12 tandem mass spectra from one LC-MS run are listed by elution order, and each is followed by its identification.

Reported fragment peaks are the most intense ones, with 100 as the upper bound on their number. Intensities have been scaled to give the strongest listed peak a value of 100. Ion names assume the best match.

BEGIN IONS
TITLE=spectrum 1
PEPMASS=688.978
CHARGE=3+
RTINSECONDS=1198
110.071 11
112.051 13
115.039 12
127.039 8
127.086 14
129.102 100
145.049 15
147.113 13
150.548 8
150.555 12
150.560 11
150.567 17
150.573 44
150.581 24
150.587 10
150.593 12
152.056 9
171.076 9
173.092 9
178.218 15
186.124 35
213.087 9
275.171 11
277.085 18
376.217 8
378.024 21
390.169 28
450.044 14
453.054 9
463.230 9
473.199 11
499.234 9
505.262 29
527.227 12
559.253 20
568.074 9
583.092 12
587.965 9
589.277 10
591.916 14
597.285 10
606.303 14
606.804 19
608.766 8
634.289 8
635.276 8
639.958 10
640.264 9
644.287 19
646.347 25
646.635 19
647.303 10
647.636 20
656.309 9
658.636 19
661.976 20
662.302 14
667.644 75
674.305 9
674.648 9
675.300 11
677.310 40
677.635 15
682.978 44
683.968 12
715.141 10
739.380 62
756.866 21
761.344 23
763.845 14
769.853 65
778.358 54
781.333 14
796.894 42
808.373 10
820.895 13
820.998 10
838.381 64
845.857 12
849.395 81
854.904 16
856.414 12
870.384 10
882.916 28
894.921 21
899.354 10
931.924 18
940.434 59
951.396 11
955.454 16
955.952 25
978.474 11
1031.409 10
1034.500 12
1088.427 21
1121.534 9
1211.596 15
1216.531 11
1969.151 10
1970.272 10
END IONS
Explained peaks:
m/z 110.071: H immonium
m/z 129.102: y1-H2O
m/z 147.113: y1
m/z 213.087: b2-CH4SO
m/z 275.171: y3
m/z 277.085: b2
m/z 376.217: y4
m/z 390.169: b3
m/z 463.230: b4-CH4SO
m/z 499.234: a4
m/z 505.262: y5
m/z 527.227: b4
m/z 559.253: y18+++
m/z 608.766: b12++
m/z 635.276: b13-H2O++
m/z 644.287: b13++
m/z 667.644: prec-CH4SO+++
m/z 677.310: y7
m/z 682.978: prec-H2O+++
m/z 769.853: y17++
m/z 778.358: y8
m/z 838.381: y18++
m/z 849.395: y9
m/z 894.921: y19++
m/z 951.396: b20-NH3++
m/z 1031.409: b10
m/z 1034.500: y11
m/z 1088.427: b11
m/z 1121.534: y12
m/z 1216.531: b12
Rank 1: M(ox)ELHGEGSSSGKATGDETGAK
ID confidence: 99%
Calculated monoisotopic mass: 2063.9066 Da; Bonds covered: 13 of 20; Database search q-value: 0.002; Order not shown by the fragments: M1-E2, G5-S9, G15-D16, G19-A20

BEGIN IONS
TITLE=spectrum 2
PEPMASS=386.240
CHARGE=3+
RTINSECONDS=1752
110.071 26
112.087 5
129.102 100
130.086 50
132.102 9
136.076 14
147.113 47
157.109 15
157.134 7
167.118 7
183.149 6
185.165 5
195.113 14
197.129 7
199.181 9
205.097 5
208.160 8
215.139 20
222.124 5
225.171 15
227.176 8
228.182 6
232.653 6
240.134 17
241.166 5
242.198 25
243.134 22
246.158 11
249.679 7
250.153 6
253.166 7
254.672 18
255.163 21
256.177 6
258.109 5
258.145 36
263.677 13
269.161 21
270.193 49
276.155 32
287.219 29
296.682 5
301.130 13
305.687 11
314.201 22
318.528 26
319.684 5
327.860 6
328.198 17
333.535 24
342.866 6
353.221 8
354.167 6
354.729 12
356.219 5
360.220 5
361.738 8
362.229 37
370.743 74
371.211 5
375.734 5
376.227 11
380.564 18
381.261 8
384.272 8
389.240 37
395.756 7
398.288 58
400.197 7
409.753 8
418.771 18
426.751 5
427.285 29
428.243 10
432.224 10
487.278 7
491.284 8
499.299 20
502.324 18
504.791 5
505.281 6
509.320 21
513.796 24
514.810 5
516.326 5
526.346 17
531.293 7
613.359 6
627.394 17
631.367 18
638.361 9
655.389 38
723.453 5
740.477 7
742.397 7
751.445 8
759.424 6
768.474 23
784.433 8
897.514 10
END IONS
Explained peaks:
m/z 112.087: R-NH3 immonium
m/z 129.102: y1-H2O
m/z 130.086: y1-NH3
m/z 147.113: y1
m/z 199.181: int. IL-CO
m/z 215.139: int. EI-CO
m/z 227.176: int. IL
m/z 242.198: a2
m/z 243.134: int. EI
m/z 253.166: b2-NH3
m/z 254.672: b4-H2O++
m/z 255.163: b4-NH3++
m/z 258.109: int. QE
m/z 258.145: y2-H2O
m/z 263.677: b4++
m/z 270.193: b2
m/z 276.155: y2
m/z 319.684: b5-NH3++
m/z 328.198: b5++
m/z 356.219: int. EIL
m/z 371.211: y6-H2O++
m/z 375.734: b6-H2O++
m/z 376.227: b6-NH3++
m/z 380.564: prec-NH3+++
m/z 381.261: b3-NH3
m/z 389.240: y3
m/z 398.288: b3
m/z 502.324: y4
m/z 509.320: b4-NH3
m/z 526.346: b4
m/z 613.359: y5-H2O
m/z 627.394: a5
m/z 631.367: y5
m/z 638.361: b5-NH3
m/z 655.389: b5
m/z 740.477: a6
m/z 742.397: y6-NH3
m/z 751.445: b6-NH3
m/z 759.424: y6
m/z 768.474: b6
Rank 1: RLKQEILEK
ID confidence: 99%
Calculated monoisotopic mass: 1155.6976 Da; Bonds covered: 7 of 8; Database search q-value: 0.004; Order not shown by the fragments: R1-L2

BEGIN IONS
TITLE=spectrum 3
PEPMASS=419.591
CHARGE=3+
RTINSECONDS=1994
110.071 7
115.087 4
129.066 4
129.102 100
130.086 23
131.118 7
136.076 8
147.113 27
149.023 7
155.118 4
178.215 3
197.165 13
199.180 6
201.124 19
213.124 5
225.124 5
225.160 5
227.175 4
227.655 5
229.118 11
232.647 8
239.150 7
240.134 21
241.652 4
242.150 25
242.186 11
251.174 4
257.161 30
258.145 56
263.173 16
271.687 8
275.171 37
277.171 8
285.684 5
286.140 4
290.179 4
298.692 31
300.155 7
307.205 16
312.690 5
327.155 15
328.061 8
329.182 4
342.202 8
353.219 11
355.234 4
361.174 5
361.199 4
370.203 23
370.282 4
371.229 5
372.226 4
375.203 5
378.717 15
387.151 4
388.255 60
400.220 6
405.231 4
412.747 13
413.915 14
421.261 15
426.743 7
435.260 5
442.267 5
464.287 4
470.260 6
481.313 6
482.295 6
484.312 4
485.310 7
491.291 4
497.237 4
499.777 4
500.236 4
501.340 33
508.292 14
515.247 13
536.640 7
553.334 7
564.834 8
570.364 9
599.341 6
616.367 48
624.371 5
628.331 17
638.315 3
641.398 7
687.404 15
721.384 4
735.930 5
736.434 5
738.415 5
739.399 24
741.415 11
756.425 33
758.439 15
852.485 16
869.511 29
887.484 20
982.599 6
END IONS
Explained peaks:
m/z 129.102: y1-H2O
m/z 130.086: y1-NH3
m/z 147.113: y1
m/z 199.180: int. II-CO
m/z 201.124: int. DI-CO
m/z 225.160: b2-NH3
m/z 227.175: int. II
m/z 229.118: int. DI
m/z 241.652: b4-NH3++
m/z 242.150: int. IQ
m/z 242.186: b2
m/z 251.174: y4++
m/z 257.161: y2-H2O
m/z 258.145: y2-NH3
m/z 275.171: y2
m/z 277.171: b5-NH3++
m/z 285.684: b5++
m/z 300.155: int. ADI
m/z 312.690: b6-NH3++
m/z 329.182: int. KEA
m/z 342.202: int. DII
m/z 355.234: int. IIQ
m/z 370.203: b7-NH3++
m/z 370.282: b3
m/z 371.229: y3-NH3
m/z 378.717: b7++
m/z 387.151: int. EAAD
m/z 388.255: y3
m/z 400.220: int. KEAA
m/z 413.915: prec-NH3+++
m/z 426.743: b8-NH3++
m/z 435.260: b8++
m/z 442.267: int. IKEA
m/z 470.260: int. DIIQ
m/z 481.313: b4-H2O
m/z 482.295: b4-NH3
m/z 484.312: y4-NH3
m/z 499.777: y9-NH3++
m/z 501.340: y4
m/z 508.292: y9++
m/z 553.334: b5-NH3
m/z 564.834: y10++
m/z 570.364: b5
m/z 599.341: y5-NH3
m/z 616.367: y5
m/z 624.371: b6-NH3
m/z 641.398: b6
m/z 687.404: y6
m/z 738.415: b7-H2O
m/z 739.399: b7-NH3
m/z 741.415: y7-NH3
m/z 756.425: b7
m/z 758.439: y7
m/z 852.485: b8-NH3
m/z 869.511: b8
m/z 887.484: y8
m/z 982.599: b9
Rank 1: KIKEAADIIQK
ID confidence: 99%
Calculated monoisotopic mass: 1255.7500 Da; Bonds covered: 10 of 10; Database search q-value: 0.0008; Order not shown by the fragments: none

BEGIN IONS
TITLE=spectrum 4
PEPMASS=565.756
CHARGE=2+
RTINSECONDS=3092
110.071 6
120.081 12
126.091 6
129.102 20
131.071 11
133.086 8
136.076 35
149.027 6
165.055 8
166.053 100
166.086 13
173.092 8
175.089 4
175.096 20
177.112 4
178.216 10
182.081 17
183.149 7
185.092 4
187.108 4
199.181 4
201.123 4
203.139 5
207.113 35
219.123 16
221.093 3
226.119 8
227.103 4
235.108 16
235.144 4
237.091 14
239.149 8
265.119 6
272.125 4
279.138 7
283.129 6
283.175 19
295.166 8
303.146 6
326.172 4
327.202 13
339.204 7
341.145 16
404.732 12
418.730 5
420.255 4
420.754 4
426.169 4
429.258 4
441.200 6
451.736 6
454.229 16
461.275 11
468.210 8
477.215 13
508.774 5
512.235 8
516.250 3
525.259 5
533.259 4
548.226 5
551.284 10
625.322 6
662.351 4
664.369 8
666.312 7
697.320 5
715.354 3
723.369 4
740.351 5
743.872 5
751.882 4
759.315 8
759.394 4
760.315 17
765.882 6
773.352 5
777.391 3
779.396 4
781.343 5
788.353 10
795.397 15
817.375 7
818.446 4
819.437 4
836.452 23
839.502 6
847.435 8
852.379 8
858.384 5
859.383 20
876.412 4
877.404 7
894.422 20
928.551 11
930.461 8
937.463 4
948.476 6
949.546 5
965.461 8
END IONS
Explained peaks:
m/z 166.053: y1
m/z 173.092: y2-CH4SO
m/z 183.149: a2
m/z 237.091: y2
m/z 326.172: int. DPI
m/z 339.204: b3
m/z 341.145: int. PQD
m/z 441.200: int. DPID
m/z 454.229: b4
m/z 512.235: int. PIDDA
m/z 551.284: b5
m/z 664.369: b6
m/z 666.312: int. PQDPID
m/z 779.396: b7
m/z 876.412: b8-H2O
m/z 877.404: b8-NH3
m/z 894.422: b8
m/z 937.463: a9
m/z 965.461: b9
Rank 1: IPQDPIDDAM(ox)
ID confidence: 99%
Calculated monoisotopic mass: 1129.4961 Da; Bonds covered: 7 of 9; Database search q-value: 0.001; Order not shown by the fragments: I1-Q3
Likely interfering peptide: LPQPPEGQTY [z=2] - y1 182.081, y2 283.129, y4 468.210, b6 662.351, b8 847.435, b9 948.476

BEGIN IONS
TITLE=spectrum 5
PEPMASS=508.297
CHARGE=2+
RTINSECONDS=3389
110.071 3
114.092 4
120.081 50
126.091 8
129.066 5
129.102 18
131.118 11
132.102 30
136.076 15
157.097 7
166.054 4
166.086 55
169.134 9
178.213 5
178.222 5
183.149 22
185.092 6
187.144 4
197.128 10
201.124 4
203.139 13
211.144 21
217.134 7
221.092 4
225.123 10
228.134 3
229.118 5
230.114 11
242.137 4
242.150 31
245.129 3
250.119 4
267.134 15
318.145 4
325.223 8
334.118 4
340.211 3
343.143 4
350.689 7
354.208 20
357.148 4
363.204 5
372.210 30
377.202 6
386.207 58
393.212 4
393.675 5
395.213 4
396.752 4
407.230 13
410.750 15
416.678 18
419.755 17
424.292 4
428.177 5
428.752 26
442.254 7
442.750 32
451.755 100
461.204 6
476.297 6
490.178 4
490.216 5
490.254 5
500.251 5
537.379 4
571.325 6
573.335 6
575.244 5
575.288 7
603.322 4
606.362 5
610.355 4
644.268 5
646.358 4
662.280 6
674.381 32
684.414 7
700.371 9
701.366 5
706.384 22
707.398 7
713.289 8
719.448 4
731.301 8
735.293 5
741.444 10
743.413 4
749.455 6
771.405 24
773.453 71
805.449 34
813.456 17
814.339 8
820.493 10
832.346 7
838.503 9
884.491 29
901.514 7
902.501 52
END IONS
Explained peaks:
m/z 114.092: y1-H2O
m/z 132.102: y1
m/z 183.149: a2
m/z 203.139: y2
m/z 211.144: b2
m/z 325.223: int. PVK
m/z 407.230: b7++
m/z 419.755: y8-CH4SO++
m/z 424.292: int. PVKV
m/z 442.750: b8++
m/z 451.755: y8++
m/z 461.204: y4-H2O
m/z 476.297: prec-CH4SO++
m/z 537.379: b5
m/z 571.325: int. PVKVM(ox)
m/z 684.414: b6
m/z 700.371: int. PVKVM(ox)E
m/z 706.384: y6
m/z 749.455: b7-CH4SO
m/z 805.449: y7
m/z 813.456: b7
m/z 820.493: b8-CH4SO
m/z 838.503: y8-CH4SO
m/z 884.491: b8
m/z 902.501: y8
Rank 1: LPVKVM(ox)EAL
ID confidence: 99%
Calculated monoisotopic mass: 1014.5784 Da; Bonds covered: 7 of 8; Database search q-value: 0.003; Order not shown by the fragments: K4-V5

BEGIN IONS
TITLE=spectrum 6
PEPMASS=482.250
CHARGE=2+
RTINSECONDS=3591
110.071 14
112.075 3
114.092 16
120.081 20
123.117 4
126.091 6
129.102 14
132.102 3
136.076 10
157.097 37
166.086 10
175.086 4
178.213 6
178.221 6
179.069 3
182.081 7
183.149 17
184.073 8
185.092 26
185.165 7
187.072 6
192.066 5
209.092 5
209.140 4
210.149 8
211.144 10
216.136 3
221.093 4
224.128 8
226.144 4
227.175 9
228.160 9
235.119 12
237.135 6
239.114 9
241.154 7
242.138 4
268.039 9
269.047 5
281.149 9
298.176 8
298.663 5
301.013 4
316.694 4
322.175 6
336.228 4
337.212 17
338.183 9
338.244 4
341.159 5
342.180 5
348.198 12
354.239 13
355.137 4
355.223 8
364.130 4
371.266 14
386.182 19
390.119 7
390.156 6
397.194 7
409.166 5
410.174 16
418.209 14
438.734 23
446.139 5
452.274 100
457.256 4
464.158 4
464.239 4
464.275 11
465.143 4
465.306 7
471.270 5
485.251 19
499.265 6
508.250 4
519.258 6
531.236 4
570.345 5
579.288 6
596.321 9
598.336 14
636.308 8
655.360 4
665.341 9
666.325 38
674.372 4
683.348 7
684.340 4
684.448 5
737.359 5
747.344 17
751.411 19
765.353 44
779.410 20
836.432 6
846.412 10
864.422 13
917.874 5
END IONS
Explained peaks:
m/z 110.071: H immonium
m/z 120.081: F immonium
m/z 136.076: Y immonium
m/z 157.097: a2
m/z 182.081: y1
m/z 185.092: b2
m/z 281.149: y2
m/z 298.176: b3
m/z 338.183: int. THV
m/z 342.180: b6++
m/z 386.182: int. FTH
m/z 418.209: y3
m/z 438.734: y7++
m/z 485.251: int. FTHV
m/z 499.265: int. IFTH
m/z 519.258: y4
m/z 596.321: int. PIFTH
m/z 655.360: a6
m/z 665.341: b6-H2O
m/z 666.325: y5
m/z 683.348: b6
m/z 779.410: y6
Rank 1: SPIFTHVY
ID confidence: 99%
Calculated monoisotopic mass: 962.4862 Da; Bonds covered: 7 of 7; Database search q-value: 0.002; Order not shown by the fragments: none

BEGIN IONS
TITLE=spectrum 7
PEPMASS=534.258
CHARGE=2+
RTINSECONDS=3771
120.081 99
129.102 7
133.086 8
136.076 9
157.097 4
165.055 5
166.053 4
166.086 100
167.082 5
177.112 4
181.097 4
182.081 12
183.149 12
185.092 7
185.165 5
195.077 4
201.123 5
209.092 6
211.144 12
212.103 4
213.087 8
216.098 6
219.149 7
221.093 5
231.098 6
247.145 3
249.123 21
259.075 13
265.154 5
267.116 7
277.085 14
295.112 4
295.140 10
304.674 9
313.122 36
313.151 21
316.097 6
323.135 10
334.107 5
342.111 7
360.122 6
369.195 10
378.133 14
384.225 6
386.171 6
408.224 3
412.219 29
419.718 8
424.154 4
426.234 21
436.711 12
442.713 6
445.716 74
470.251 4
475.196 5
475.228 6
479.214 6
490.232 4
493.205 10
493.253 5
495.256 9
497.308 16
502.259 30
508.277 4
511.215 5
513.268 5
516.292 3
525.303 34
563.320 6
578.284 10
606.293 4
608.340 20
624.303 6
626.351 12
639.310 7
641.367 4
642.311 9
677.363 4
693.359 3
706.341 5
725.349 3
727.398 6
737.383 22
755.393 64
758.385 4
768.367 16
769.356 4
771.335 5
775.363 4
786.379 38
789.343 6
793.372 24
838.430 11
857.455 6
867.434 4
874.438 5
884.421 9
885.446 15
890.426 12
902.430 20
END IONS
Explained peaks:
m/z 120.081: F immonium
m/z 166.086: y1
m/z 183.149: a2
m/z 211.144: b2
m/z 249.123: y2-CH4SO
m/z 295.112: y2-H2O
m/z 295.140: int. PSQ-H2O
m/z 313.122: y2
m/z 313.151: int. PSQ
m/z 360.122: int. TEM(ox)-H2O
m/z 378.133: int. TEM(ox)
m/z 408.224: b4-H2O
m/z 412.219: int. PSQV
m/z 424.154: y3-H2O
m/z 426.234: b4
m/z 479.214: y4-CH4SO
m/z 497.308: a5
m/z 502.259: prec-CH4SO++
m/z 508.277: b5-NH3
m/z 513.268: int. PSQVT
m/z 525.303: b5
m/z 578.284: y5-CH4SO
m/z 608.340: b6-H2O
m/z 626.351: b6
m/z 642.311: int. PSQVTE
m/z 706.341: y6-CH4SO
m/z 727.398: a7
m/z 737.383: b7-H2O
m/z 755.393: b7
m/z 793.372: y7-CH4SO
m/z 838.430: b8-CH4SO
m/z 874.438: a8
m/z 884.421: b8-H2O
m/z 890.426: y8-CH4SO
m/z 902.430: b8
Rank 1: LPSQVTEM(ox)F
ID confidence: 99%
Calculated monoisotopic mass: 1066.5005 Da; Bonds covered: 6 of 8; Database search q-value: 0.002; Order not shown by the fragments: L1-P2, S3-Q4

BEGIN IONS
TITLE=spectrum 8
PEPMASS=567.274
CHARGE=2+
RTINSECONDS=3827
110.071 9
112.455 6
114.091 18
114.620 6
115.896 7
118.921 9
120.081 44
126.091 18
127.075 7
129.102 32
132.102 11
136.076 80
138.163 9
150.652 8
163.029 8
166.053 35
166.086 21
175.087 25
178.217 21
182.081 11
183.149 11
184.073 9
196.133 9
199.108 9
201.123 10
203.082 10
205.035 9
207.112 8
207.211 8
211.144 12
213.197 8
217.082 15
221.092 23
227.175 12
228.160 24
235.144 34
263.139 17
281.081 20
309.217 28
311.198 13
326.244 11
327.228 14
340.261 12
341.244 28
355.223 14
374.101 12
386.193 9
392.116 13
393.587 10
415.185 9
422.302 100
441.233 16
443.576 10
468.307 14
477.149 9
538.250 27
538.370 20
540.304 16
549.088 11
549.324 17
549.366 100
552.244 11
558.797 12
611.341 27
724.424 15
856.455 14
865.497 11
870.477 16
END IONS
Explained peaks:
m/z 166.053: y1
m/z 199.108: b2
m/z 217.082: y2-CH4SO
m/z 281.081: y2
m/z 392.116: y3-H2O
m/z 441.233: b4
m/z 540.304: b5
m/z 611.341: b6
m/z 724.424: b7
Rank 1: TPIEVAIEDM(ox)
ID confidence: 90%
Calculated monoisotopic mass: 1132.5322 Da; Bonds covered: 7 of 9; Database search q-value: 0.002; Order not shown by the fragments: T1-P2, I3-E4

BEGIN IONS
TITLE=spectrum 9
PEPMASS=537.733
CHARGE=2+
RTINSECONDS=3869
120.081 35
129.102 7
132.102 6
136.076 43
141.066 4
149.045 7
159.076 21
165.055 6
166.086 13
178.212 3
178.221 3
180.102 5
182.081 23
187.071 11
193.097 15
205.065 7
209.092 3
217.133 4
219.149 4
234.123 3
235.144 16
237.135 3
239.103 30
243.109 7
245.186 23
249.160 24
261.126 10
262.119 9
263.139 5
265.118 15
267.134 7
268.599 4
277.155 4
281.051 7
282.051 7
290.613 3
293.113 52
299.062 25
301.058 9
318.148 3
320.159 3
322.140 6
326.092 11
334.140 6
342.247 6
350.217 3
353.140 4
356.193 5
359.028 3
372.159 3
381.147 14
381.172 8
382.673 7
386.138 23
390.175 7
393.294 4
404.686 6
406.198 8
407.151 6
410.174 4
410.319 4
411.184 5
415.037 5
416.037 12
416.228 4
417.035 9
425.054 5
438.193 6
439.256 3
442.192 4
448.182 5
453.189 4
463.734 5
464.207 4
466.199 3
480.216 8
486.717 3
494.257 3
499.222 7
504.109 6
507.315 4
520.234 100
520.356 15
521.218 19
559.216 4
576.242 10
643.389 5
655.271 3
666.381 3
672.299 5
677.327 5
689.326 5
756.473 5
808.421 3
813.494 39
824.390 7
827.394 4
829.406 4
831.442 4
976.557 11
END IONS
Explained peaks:
m/z 120.081: F immonium
m/z 136.076: Y immonium
m/z 159.076: a2
m/z 182.081: y1
m/z 187.071: b2
m/z 239.103: y2
m/z 318.148: int. IM(ox)G
m/z 322.140: y3-CH4SO
m/z 334.140: b3
m/z 356.193: int. NQI
m/z 386.138: y3
m/z 390.175: int. FNQ
m/z 448.182: b4
m/z 499.222: y4
m/z 559.216: b5-NH3
m/z 576.242: b5
m/z 672.299: b6-NH3
m/z 677.327: y6-CH4SO
m/z 689.326: b6
m/z 824.390: y7-CH4SO
Rank 1: DAFNQIM(ox)GY
ID confidence: 99%
Calculated monoisotopic mass: 1073.4488 Da; Bonds covered: 7 of 8; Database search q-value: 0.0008; Order not shown by the fragments: D1-A2

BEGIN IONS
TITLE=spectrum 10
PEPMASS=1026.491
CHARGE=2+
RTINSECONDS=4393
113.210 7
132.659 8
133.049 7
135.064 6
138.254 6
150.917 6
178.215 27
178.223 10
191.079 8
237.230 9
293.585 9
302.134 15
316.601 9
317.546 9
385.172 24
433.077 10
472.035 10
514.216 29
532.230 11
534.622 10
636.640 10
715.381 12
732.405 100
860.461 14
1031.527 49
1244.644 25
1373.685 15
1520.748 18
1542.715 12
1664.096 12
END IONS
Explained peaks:
m/z 302.134: b3
m/z 385.172: b4-H2O
m/z 514.216: b5-H2O
m/z 532.230: b5
m/z 715.381: y6-NH3
m/z 732.405: y6
m/z 860.461: y7
m/z 1031.527: y9
m/z 1244.644: y11
m/z 1373.685: y12
m/z 1520.748: y13
Rank 1: (ac)-TSATEFENVGNQPPYSRI
ID confidence: 90%
Calculated monoisotopic mass: 2050.9596 Da; Bonds covered: 7 of 17; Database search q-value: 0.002; Order not shown by the fragments: T1-A3, T4-E5, N8-V9, G10-N11, P13-I18

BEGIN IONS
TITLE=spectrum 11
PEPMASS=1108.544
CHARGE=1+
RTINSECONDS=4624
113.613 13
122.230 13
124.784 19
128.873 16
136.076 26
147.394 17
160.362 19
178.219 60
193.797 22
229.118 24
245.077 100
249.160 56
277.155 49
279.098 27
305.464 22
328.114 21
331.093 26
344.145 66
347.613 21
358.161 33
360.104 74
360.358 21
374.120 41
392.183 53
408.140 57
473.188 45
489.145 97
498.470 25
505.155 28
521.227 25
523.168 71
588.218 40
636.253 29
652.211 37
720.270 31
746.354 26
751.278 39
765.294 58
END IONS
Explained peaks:
m/z 136.076: Y immonium
m/z 249.160: a2
m/z 277.155: b2
m/z 344.145: int. DEV
m/z 360.104: int. DED
m/z 374.120: int. EDE
m/z 392.183: b3
m/z 408.140: int. YDE
m/z 473.188: int. EDEV
m/z 489.145: int. DEDE
m/z 521.227: b4
m/z 523.168: int. YDED
m/z 636.253: b5
m/z 765.294: b6
Rank 1: IYDEDEVLL
ID confidence: 99%
Calculated monoisotopic mass: 1107.5336 Da; Bonds covered: 5 of 8; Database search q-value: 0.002; Order not shown by the fragments: I1-Y2, V7-L9

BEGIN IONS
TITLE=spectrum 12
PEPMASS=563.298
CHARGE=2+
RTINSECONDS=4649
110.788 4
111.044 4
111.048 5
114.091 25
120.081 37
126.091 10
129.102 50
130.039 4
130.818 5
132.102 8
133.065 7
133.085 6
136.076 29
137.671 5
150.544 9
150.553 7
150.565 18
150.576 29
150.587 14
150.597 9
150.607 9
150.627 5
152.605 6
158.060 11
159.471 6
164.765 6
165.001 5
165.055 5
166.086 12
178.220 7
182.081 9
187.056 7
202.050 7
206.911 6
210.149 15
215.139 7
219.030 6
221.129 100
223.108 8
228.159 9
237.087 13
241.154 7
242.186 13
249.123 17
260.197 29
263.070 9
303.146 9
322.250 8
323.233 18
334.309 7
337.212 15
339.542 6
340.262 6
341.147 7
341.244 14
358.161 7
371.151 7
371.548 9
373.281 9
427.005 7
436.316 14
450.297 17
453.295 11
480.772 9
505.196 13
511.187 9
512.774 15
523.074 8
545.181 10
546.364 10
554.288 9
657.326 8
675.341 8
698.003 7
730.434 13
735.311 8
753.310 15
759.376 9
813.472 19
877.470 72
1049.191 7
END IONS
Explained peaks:
m/z 114.091: y1-H2O
m/z 120.081: F immonium
m/z 132.102: y1
m/z 221.129: a2
m/z 242.186: y2-H2O
m/z 249.123: b2
m/z 260.197: y2
m/z 358.161: int. DLE
m/z 373.281: y3
m/z 480.772: y8-CH4SO++
m/z 505.196: int. M(ox)DLE
m/z 511.187: b4
m/z 512.774: y8++
m/z 554.288: prec-H2O++
m/z 730.434: y6
m/z 753.310: b6
m/z 813.472: y7-CH4SO
m/z 877.470: y7
Rank 1: TFM(ox)DLELKL
ID confidence: 99%
Calculated monoisotopic mass: 1124.5787 Da; Bonds covered: 7 of 8; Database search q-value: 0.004; Order not shown by the fragments: L5-E6

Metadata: The sample is from Homo sapiens. The sample: extract: HLA-I bound peptides (immunoprecipitation). Digestion enzyme: none used. Spectra were recorded on Orbitrap Fusion Lumos using HCD fragmentation.